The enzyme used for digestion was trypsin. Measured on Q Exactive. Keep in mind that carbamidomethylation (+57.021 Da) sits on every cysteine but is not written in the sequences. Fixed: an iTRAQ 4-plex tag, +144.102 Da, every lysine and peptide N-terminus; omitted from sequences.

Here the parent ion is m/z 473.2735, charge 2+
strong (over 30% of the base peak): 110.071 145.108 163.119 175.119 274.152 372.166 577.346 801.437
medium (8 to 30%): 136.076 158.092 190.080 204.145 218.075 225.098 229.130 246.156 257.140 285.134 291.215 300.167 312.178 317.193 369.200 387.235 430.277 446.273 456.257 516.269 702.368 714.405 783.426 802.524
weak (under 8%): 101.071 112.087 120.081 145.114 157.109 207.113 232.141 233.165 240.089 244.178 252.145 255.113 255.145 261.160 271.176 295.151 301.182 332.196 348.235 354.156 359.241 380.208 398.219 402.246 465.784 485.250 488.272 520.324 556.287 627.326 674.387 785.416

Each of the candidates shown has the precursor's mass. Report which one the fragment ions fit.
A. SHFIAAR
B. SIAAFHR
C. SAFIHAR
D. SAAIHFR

Answer: A
Matched b and y ions by option: 9 for A, 4 for B, 4 for C and 3 for D.

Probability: 99%
Interpreted peaks: immonium H = 110.071 | immonium R-NH3 = 112.087 | immonium F = 120.081 | whole tag = 145.108 | y(1)-H2O = 157.109 | y(1)-NH3 = 158.092 | y(1) = 175.119 | a(1) = 204.145 | y(2)-NH3 = 229.130 | b(1) = 232.141 | y(2) = 246.156 | y(3)-NH3 = 300.167 | y(3) = 317.193 | internal FIA = 332.196 | b(2) = 369.200 | internal HFI = 398.219 | y(4) = 430.277 | a(3) = 488.272 | b(3) = 516.269 | y(5) = 577.346 | y(6) = 714.405